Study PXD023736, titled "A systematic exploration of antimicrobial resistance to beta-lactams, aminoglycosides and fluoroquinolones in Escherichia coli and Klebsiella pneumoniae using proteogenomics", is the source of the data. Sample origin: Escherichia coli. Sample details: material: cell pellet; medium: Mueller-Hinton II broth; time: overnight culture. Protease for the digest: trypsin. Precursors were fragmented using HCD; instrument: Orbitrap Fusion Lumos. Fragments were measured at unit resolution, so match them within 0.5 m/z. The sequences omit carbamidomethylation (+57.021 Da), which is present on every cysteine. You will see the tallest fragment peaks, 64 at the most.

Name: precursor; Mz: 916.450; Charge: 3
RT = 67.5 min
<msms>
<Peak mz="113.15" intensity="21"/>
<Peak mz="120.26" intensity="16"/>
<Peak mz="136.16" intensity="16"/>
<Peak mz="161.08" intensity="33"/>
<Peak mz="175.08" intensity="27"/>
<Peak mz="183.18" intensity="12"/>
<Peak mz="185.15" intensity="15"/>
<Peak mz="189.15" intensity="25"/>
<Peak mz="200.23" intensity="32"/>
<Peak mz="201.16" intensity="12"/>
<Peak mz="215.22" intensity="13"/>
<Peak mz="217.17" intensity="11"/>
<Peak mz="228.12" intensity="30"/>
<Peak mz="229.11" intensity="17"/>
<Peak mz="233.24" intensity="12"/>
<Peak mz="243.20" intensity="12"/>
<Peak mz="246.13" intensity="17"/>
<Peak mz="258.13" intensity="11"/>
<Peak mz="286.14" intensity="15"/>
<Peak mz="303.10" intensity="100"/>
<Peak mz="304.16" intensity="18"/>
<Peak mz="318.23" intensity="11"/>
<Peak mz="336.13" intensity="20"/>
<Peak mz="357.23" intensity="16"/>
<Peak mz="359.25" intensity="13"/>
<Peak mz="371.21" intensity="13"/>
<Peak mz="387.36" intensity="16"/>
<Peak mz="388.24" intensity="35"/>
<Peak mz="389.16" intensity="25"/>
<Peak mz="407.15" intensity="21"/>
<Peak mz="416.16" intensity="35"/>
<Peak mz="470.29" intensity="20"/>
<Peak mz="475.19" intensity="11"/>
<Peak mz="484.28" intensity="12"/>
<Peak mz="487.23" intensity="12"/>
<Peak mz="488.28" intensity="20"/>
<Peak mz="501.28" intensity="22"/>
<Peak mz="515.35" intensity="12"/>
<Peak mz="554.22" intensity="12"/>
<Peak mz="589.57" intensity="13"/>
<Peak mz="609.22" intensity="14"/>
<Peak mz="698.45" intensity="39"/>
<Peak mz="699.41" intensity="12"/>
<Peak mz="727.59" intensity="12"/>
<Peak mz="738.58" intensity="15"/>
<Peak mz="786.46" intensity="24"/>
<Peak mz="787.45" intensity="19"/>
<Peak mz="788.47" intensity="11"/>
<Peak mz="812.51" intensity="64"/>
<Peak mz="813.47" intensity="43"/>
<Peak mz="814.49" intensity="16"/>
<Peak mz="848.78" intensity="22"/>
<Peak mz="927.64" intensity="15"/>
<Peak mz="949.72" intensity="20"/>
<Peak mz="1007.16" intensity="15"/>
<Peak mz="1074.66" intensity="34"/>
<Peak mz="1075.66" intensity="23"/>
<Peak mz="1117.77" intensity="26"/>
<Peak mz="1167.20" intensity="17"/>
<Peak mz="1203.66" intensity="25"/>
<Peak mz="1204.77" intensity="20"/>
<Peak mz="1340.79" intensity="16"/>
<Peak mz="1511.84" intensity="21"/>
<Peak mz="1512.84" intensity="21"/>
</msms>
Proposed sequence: GMNLVGYDAMAIGNHEFDNPLTVLR
Confidence in the match: 99%
Calculated monoisotopic mass: 2746.3207 Da; Matched intensity: 57%; Backbone bonds with an ion: 17 of 24; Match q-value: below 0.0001; Protein match: Protein UshA (ushA, P07024); Position in protein: 103-127; Order not shown by the fragments: G1-M2, G6-Y7, A9-M10, A11-I12, G13-N14, P20-L21, V23-L24
Fragment annotation: y(1) 175.08, y(3) 387.36, y(4) 488.28, y(6) 698.45, y(7) 812.51, y(8) 927.64, y(9) 1074.66, y(10) 1203.66, y(11) 1340.79, y(13) 1511.84, y(15) 2+ 848.78, y(17) 2+ 949.72, y(18) 2+ 1007.16, b(2) 189.15, b(3) 303.10, b(4) 416.16, b(5) 515.35, y(4)-H2O 470.29, b(3)-NH3 286.14, b(6)-H2O 554.22, a(2) 161.08, a(4) 388.24, a(5) 487.23, immonium Y 136.16, y(6) M+1 699.41, y(7) M+1 813.47, y(9) M+1 1075.66, y(10) M+1 1204.77, y(13) M+1 1512.84